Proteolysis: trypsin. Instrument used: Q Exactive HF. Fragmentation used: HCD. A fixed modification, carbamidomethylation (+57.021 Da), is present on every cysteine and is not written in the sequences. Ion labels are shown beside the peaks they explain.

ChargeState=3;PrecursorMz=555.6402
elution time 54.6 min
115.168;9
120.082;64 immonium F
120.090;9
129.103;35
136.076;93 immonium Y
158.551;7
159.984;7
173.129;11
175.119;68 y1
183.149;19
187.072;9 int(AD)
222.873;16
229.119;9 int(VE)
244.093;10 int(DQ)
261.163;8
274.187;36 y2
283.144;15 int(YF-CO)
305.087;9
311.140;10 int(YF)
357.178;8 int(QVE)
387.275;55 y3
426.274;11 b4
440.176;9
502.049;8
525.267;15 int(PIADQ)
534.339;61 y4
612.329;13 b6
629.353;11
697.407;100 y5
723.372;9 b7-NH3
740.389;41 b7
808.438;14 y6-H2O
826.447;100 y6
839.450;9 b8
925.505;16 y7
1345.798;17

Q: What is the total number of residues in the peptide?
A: 14 residues in total.

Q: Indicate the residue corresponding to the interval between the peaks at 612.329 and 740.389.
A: Observed 128.060, residue mass 128.059, matched to glutamine (Q).

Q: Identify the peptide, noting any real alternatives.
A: KSPIADQVEYFLVR 99%

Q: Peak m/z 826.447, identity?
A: The annotation at m/z 826.447 is y6, which stands for the last 6 residues (EYFLVR), charge 1+.

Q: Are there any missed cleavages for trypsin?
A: Missed after K1; count 1.

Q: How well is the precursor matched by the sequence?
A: The m/z should be 555.6384 in theory, so the error is +3.2 ppm.

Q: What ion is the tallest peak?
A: It is y6 at m/z 826.447: the last 6 residues (EYFLVR), charge 1+.